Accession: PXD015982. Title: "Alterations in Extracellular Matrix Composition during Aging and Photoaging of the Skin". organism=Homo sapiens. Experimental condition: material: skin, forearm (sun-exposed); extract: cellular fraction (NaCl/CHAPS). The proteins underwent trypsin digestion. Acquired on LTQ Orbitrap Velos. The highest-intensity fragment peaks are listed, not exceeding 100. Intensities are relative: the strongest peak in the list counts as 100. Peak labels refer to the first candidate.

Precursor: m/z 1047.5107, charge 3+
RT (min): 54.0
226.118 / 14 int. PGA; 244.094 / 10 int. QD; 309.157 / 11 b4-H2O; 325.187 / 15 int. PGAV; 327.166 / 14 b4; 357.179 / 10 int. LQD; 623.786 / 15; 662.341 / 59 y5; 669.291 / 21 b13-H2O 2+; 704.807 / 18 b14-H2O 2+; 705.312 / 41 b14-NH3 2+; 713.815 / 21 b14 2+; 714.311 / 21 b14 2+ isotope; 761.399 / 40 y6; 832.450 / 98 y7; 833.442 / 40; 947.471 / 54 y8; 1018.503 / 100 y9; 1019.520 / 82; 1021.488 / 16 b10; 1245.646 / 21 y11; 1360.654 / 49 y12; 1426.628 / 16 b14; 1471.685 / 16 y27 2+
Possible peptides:
  TPGAVNAC(cam)HLSC(cam)SALLQDNIADAVAC(cam)AK(cam)R	0.35
  another sequence or form	0.65
Observed mass: 3139.510 Da